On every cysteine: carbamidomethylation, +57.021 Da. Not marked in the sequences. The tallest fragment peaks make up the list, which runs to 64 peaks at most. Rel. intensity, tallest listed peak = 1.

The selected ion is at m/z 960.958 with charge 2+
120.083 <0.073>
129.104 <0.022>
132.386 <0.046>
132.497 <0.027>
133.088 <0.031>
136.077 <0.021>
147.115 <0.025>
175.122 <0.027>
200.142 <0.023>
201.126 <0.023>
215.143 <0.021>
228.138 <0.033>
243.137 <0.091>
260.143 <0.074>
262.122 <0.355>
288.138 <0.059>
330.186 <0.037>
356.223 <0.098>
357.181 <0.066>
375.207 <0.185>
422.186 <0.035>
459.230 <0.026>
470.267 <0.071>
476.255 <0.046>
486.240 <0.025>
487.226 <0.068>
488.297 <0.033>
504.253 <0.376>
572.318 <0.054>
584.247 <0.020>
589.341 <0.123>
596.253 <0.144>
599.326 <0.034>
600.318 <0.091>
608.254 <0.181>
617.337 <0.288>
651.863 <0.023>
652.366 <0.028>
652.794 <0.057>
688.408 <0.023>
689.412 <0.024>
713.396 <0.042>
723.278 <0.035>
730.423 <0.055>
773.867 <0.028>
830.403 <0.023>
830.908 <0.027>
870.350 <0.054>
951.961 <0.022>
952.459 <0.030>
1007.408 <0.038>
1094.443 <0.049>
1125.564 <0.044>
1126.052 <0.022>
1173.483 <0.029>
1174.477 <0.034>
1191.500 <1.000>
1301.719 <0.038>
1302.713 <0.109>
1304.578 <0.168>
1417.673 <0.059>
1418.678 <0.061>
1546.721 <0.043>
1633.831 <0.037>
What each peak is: 175.12 y1 +R, 422.19 y3 +CS, 608.25 y5 +GE, 723.28 y6 +N[+0.9840], 870.35 y7 +F, 1007.41 y8 +H, 1094.44 y9 +S, 1191.50 y10 +P, 596.25 y10 2+, 1304.58 y11 +I, 652.79 y11 2+, 1417.67 y12 +I, 1546.72 y13 +E, 773.87 y13 2+, 830.40 y14 2+ +I, 262.12 b2 +FN, 375.21 b3 +I, 504.25 b4 +E, 617.34 b5 +I, 730.42 b6 +I, 1173.48 y10-H2O, 1174.48 y10-NH3, 486.24 b4-H2O, 487.23 b4-NH3, 599.33 b5-H2O, 600.32 b5-NH3, 713.40 b6-NH3, 476.26 a4, 589.34 a5, 951.96 prec-H2O 2+, 952.46 prec-NH3 2+, 200.14 int. NI-CO, 215.14 int. IE-CO, 228.14 int. NI, 243.14 int. IE, 356.22 int. IEI, 357.18 int. NIE, 470.27 int. NIEI, 120.08 immonium F, 830.91 y14 2+ isotope, 1418.68 y12 isotope
Likeliest peptide: FNIEIIPSHFN[+0.9840]GECSR - very high, 99%
Modifications: deamidation on N11 | Elemental formula: C84H125N23O27S | Calculated mass: 1919.8836 Da | Explained intensity: 84% | Backbone bonds with an ion: 12 of 15 | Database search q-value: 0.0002 | Measured neutral mass: 1919.901 Da

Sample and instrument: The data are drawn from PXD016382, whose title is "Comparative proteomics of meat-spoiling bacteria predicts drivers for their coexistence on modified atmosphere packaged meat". The sample: material: bacterial cells; medium: meat simulation medium; time: exponential growth phase. Cleaved with trypsin. The mass spectrometer used was Q Exactive HF-X, with HCD as the fragmentation method.